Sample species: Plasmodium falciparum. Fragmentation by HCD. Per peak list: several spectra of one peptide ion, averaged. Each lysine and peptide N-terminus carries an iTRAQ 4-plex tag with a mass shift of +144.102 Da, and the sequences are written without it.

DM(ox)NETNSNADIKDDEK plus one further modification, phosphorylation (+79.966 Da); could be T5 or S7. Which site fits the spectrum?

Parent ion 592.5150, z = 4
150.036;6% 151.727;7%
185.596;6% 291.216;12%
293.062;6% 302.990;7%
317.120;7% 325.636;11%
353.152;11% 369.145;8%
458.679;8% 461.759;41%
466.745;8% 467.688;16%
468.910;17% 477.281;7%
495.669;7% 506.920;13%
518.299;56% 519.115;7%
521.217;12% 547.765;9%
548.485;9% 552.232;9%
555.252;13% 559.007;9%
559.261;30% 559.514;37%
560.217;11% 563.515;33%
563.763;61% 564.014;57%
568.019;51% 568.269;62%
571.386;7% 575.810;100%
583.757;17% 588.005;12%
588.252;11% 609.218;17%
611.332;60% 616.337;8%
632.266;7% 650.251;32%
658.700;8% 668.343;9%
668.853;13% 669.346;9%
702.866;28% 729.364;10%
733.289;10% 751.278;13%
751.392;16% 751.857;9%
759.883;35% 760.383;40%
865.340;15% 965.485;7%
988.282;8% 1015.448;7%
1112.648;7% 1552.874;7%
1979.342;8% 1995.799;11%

The modification lies on S7, hence DM(ox)NETNS(ph)NADIKDDEK. There is a fit between b5+ at 751.278, y10++ at 751.857 and b6+ at 865.340 and S7, and none between b5+ at 751.278, y10++ at 751.857 and b6+ at 865.340 and T5.

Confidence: 99%
Marked peaks: 291.216 y1+ | 461.759 y5++ | 518.299 y6++ | 575.810 y7++ | 611.332 y8++ | 668.343 y9++ | 751.857 y10++ | 521.217 b3+ | 650.251 b4+ | 751.278 b5+ | 865.340 b6+ | 702.866 y10-H3PO4++ | 759.883 y11-H3PO4++ | 632.266 b4-H2O+ | 733.289 b5-H2O+ | 568.019 p-H3PO4++++ | 588.005 p-H2O++++ | 588.252 p-NH3++++ | 616.337 DIKD internal | 568.269 p-H3PO4++++ iso1 | 668.853 y9++ iso1 | 669.346 y9++ iso2 | 760.383 y11-H3PO4++ iso1